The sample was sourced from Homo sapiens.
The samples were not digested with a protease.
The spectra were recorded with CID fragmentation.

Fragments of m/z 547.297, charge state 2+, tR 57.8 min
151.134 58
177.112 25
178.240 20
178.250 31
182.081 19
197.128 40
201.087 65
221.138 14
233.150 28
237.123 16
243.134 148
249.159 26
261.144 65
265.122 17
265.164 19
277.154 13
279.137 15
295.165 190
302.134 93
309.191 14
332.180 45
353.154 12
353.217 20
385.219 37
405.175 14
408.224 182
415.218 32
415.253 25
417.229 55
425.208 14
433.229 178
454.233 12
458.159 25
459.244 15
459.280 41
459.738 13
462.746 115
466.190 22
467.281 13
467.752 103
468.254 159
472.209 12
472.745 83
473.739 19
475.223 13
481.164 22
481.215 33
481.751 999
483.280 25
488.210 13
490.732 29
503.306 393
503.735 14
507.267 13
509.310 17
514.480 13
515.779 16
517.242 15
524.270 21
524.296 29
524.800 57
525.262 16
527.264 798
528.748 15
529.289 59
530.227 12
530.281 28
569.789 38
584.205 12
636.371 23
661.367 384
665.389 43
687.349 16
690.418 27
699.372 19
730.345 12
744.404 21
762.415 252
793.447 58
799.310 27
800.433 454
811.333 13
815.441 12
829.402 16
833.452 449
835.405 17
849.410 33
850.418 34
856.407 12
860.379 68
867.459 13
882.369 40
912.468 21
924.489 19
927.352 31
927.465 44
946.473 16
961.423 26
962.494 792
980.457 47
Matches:
- RLDYITAEI: almost certain
Modifications: none; Calculated mass: 1092.5815 Da; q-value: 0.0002
Peak assignments: [(261.14, "y2"), (332.18, "y3"), (433.23, "y4"), (385.22, "b3"), (661.37, "b5"), (762.42, "b6"), (833.45, "b7"), (417.23, "b7++"), (962.49, "b8"), (481.75, "b8++"), (243.13, "y2-H2O"), (415.22, "y4-H2O"), (744.40, "b6-H2O"), (815.44, "b7-H2O"), (408.22, "b7-H2O++"), (472.75, "b8-H2O++"), (201.09, "int. AE"), (249.16, "int. YI-CO"), (277.15, "int. YI"), (302.13, "int. TAE")]